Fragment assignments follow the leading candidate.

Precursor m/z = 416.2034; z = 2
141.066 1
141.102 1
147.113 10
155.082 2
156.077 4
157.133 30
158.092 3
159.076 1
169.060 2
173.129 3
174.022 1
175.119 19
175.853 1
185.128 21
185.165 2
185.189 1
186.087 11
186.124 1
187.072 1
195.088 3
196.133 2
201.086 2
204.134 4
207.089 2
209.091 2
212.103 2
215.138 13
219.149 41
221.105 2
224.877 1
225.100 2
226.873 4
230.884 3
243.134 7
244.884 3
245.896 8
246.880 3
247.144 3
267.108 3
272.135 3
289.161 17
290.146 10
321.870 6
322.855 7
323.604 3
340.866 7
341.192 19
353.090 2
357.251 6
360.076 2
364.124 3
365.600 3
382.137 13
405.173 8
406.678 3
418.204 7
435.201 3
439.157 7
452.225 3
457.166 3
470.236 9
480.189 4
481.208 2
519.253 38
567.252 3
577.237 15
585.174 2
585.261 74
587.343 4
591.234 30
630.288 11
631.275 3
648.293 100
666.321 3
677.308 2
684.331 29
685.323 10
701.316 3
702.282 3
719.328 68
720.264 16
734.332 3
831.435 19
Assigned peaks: 585.261 y5, 219.149 a2, 684.331 y6, 341.192 y3, 382.137 int(DEH), 147.113 y1, 470.236 y4, 439.157 int(DEHG), 204.134 y2, 452.225 y4-H2O, 567.252 y5-H2O, 364.124 int(DEH-H2O), 666.321 y6-H2O, 247.144 b2, 186.124 y2-H2O
Top hit: FVDEHGK
How sure: 99%
Close rivals: none
Chemical formula: C37H54N10O12 | Calculated mass: 830.3923 Da | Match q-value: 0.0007 | Source protein: Clathrin interactor 1 (CLINT1, Q14677) | Neutral mass: 830.392 Da | Termini: one end was not made by the enzyme

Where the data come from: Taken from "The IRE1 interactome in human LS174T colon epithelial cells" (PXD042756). Biological source: Homo sapiens. Experimental condition: strain: LS174T; material: colon epithelial cell line. The enzyme used for digestion was trypsin. Source instrument: Q Exactive. Note that fragments of known charge are reported as if singly charged.